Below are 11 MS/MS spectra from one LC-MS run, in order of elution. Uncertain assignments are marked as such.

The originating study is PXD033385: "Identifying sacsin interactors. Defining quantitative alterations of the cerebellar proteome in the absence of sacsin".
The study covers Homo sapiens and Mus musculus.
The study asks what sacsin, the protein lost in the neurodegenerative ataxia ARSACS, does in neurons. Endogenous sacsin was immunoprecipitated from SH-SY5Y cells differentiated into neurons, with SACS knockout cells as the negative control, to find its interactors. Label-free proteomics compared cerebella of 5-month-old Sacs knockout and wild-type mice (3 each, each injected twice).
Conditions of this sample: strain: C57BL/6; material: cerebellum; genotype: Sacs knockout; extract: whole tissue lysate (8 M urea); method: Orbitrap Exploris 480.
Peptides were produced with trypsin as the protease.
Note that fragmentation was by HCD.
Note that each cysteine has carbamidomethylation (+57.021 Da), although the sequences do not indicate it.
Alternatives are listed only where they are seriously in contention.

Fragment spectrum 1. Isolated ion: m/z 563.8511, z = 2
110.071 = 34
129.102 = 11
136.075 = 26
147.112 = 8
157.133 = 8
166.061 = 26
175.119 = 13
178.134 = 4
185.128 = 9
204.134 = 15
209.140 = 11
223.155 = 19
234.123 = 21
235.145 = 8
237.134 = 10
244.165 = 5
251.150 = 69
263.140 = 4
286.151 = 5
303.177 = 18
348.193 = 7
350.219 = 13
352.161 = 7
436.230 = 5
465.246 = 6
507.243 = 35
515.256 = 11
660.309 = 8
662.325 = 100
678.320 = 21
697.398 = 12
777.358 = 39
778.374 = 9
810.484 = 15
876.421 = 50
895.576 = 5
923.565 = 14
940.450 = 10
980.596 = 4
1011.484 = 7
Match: LRQAVELLGK
Confidence: 90%
Modifications: none
Assignments:
y1-H2O	129.102
y1	147.112
y2	204.134
b6	697.398
b7	810.484
a8	895.576
b8	923.565
b9	980.596
Probable co-eluting peptide: LHVDPENFR, charge 2, m/z 563.78; its peaks: y1 175.119, b2 251.150, b3 350.219, y3 436.230, b4 465.246, y5 662.325, y7 876.421

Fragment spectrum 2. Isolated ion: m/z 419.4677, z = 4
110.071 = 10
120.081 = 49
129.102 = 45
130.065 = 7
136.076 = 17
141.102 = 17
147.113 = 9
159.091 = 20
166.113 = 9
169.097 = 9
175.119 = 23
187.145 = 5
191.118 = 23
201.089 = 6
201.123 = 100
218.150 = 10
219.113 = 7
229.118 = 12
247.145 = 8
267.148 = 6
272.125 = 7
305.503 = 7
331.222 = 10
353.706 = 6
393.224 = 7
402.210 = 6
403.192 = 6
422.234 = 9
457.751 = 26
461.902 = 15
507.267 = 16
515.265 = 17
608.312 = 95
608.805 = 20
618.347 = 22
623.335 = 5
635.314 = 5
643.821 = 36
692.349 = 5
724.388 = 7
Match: KYPAWDAHFIDRR
Confidence: 99%
Modifications: none
Assignments:
immonium H	110.071
immonium F	120.081
immonium Y	136.076
internal PA-CO	141.102
immonium W	159.091
y2++	166.113
internal PA	169.097
y1	175.119
internal ID-CO	201.123
internal ID	229.118
y7+++	305.503
y2	331.222
y5++	353.706
y6++	422.234
y7++	457.751
y11+++	461.902
y8++	515.265
y10-NH3++	635.314
y10++	643.821
y11++	692.349

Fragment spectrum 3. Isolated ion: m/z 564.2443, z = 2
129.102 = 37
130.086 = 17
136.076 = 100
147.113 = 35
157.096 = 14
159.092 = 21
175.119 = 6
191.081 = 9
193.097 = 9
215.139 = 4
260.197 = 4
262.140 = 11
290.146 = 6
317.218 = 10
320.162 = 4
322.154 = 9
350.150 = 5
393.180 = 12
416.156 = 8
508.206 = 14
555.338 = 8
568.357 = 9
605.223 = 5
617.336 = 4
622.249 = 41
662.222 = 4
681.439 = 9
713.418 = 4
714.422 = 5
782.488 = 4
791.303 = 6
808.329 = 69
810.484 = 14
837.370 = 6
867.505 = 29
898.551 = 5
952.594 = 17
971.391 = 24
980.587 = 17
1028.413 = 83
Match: VGYWNDMDK
Confidence: 99%
Modifications: none
Assignments:
a2	129.102
y1-NH3	130.086
immonium Y	136.076
y1	147.113
b2	157.096
immonium W	159.092
y2	262.140
b3	320.162
internal YW-CO	322.154
internal YW	350.150
y3	393.180
internal WND	416.156
y4	508.206
y5-NH3	605.223
y5	622.249
y6-NH3	791.303
y6	808.329
y7	971.391
y8	1028.413
Probable co-eluting peptide: RVLQALEGLK, charge 2, m/z 563.85; its peaks: y2 260.197, y3 317.218, b5 568.357, b6 681.439, b7 810.484, b8 867.505, b9 980.587

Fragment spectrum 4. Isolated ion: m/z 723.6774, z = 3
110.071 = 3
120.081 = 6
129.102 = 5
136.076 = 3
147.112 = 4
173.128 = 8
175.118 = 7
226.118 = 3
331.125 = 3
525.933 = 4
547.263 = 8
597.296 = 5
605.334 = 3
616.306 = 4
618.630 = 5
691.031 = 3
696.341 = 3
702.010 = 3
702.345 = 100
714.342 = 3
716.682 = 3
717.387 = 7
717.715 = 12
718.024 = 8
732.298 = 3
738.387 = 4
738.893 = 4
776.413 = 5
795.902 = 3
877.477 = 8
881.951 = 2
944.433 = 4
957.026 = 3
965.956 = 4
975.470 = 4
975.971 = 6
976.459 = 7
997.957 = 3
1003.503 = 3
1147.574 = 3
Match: SIDVDRGFLSGPM(+15.99)GSGMRDR
Confidence: 40%
Competing matches: SIDVDRGFLSGPMGSGM(+15.99)RDR (prob. 15%)
The site of the modification is ambiguous.
Assignments for the first candidate:
immonium F	120.081
a2	173.128
y1	175.118
y5-H2O	616.306
y17+++	618.630
b13++	696.341
parent-CH4SO+++	702.345
y18-NH3++	976.459
b19++	997.957
b9	1003.503
b11	1147.574

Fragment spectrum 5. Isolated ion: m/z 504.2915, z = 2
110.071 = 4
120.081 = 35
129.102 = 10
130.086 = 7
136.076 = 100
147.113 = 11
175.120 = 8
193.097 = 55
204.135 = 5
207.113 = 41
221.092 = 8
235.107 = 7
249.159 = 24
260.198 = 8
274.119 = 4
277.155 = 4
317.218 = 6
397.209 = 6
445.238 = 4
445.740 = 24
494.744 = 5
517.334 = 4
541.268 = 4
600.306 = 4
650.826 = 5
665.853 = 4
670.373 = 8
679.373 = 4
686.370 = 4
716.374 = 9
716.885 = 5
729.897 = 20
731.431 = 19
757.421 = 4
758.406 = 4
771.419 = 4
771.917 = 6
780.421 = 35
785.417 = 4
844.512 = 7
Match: YLDVSILGK
Confidence: 99%
Modifications: none
Assignments:
y1-H2O	129.102
y1-NH3	130.086
immonium Y	136.076
y1	147.113
y2	204.135
a2	249.159
b2	277.155
y3	317.218
y5	517.334
y7	731.431
y8	844.512

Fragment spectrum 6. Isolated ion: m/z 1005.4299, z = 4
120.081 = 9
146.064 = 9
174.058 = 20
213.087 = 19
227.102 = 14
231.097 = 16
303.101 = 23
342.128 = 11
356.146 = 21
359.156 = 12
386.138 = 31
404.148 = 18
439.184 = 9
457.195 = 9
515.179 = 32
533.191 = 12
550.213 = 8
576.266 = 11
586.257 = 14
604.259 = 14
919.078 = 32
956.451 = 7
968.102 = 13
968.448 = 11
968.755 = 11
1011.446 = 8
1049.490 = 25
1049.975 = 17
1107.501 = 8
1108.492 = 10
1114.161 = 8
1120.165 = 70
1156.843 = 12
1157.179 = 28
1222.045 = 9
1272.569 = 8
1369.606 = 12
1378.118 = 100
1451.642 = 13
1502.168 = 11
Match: (+42.01)-METEQPEETFPNTETNGEFGERPAEDMEEEQAFK
Confidence: 90%
Modifications: acetylation on the N-terminus; Species: Mus musculus
Assignments:
immonium F	120.081
a1	146.064
b1	174.058
b2	303.101
b3-H2O	386.138
b3	404.148
internal PEET	457.195
b4-H2O	515.179
b4	533.191
y24+++	919.078
y25+++	968.102
y8	1011.446
y18++	1049.975
y9-H2O	1108.492
y29+++	1120.165
y21++	1222.045
y22++	1272.569
y24-NH3++	1369.606
y24++	1378.118
y25++	1451.642
y26++	1502.168

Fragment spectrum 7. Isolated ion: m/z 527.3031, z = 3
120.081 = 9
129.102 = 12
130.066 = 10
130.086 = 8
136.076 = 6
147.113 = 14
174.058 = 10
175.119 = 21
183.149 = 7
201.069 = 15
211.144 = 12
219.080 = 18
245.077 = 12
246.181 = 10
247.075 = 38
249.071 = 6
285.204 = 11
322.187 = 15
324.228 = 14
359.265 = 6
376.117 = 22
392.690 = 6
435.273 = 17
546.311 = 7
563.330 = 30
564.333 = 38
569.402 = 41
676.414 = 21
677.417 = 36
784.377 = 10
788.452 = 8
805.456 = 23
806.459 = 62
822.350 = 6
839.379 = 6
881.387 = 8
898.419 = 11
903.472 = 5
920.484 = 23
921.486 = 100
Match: NPERWTNIPLLVK
Confidence: 99%
Modifications: none
Assignments:
y1-H2O	129.102
y1-NH3	130.086
y1	147.113
y2	246.181
y5++	285.204
y3	359.265
b6++	392.690
y5	569.402
b6	784.377
b7-NH3	881.387
b7	898.419
Probable co-eluting peptide: MDELQLFR, charge 2, m/z 526.27; its peaks: y1 175.119, b2 247.075, y2 322.187, b3 376.117, y3 435.273, y4 563.330, y5 676.414, y6 805.456, y7 920.484

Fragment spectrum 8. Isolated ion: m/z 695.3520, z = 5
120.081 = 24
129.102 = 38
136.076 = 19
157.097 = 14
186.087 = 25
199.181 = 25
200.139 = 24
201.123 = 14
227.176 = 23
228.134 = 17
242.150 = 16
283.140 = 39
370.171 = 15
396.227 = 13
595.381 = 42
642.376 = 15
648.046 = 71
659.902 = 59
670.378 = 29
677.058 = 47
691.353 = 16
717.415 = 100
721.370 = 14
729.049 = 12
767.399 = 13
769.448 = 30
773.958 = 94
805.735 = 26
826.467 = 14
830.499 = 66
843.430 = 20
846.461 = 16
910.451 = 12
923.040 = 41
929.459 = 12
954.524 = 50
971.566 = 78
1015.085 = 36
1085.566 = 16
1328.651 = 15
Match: LLLQYNAEIDDITLDHLTPLHVAAHCGHHR
Confidence: 60%
Assignments:
immonium Y	136.076
a2	199.181
b2	227.176
y18+++	691.353
y19+++	729.049
y20+++	767.399
y21+++	805.735
y22+++	843.430
y16++	929.459
Probable co-eluting peptide: KIGELEVGQMENISPGQIIDEPIRPVNIPRK, charge 5, m/z 694.78; its peaks: b6 670.378, b7 769.448, b8 826.467, b10 1085.566

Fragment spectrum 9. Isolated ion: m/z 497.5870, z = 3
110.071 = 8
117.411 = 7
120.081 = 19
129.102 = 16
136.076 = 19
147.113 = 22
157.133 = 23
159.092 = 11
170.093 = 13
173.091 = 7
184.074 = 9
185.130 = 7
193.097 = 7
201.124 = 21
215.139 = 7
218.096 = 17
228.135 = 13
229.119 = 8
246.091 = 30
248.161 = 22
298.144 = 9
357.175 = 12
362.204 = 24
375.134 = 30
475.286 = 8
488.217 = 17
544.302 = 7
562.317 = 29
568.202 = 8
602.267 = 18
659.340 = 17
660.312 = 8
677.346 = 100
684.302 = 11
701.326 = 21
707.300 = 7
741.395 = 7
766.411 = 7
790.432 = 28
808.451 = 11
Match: NMELNVLDSLNTK
Confidence: 99%
Modifications: none; Species: Mus musculus
Assignments:
y1-H2O	129.102
y1	147.113
y3-NH3++	173.091
internal SL	201.124
a2	218.096
internal LN	228.135
internal LD	229.119
b2	246.091
y2	248.161
internal ELN	357.175
y3	362.204
b3	375.134
y4	475.286
b4	488.217
y5-H2O	544.302
y5	562.317
b5	602.267
y6-H2O	659.340
y6-NH3	660.312
y6	677.346
b6-NH3	684.302
b6	701.326
y7	790.432

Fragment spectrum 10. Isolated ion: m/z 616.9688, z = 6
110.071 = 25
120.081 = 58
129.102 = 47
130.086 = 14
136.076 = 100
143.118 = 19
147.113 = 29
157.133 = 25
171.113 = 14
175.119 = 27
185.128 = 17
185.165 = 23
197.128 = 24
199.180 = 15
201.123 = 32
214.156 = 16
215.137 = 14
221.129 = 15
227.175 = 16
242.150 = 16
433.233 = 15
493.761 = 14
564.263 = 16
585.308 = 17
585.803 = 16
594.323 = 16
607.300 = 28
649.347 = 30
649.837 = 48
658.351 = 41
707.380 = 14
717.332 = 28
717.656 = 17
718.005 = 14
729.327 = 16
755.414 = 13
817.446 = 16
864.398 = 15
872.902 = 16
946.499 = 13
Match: QLSDIEERHNHDLSSYQDTIQQLENELRGTK
Confidence: 60%
Assignments:
immonium H	110.071
y1-H2O	129.102
y1-NH3	130.086
immonium Y	136.076
y1	147.113
internal TI-H2O	197.128
internal LS	201.123
a2	214.156
internal TI	215.137
b2	242.150
y10-NH3++	585.803
y10++	594.323
y11-H2O++	649.347
y11-NH3++	649.837
y11++	658.351
b12-NH3++	729.327
y7	817.446
b15-NH3++	872.902
y8	946.499

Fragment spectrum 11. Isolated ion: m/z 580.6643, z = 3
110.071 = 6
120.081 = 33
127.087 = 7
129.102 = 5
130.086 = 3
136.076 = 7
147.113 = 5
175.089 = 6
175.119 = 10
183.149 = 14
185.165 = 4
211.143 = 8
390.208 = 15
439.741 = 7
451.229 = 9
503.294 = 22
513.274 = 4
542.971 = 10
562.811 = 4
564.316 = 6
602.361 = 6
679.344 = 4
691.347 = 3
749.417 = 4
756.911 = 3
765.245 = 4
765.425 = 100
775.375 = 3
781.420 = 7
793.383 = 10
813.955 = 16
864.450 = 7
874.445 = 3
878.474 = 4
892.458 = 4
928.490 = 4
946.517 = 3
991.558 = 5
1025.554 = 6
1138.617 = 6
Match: LPPLRALDDFVLGSAR
Confidence: 99%
Modifications: none
Assignments:
immonium F	120.081
y1	175.119
a2	183.149
b2	211.143
y4	390.208
y5	503.294
y15+++	542.971
y6	602.361
y14-NH3++	756.911
y14++	765.425
y15++	813.955
y8	864.450
b9	991.558
b10	1138.617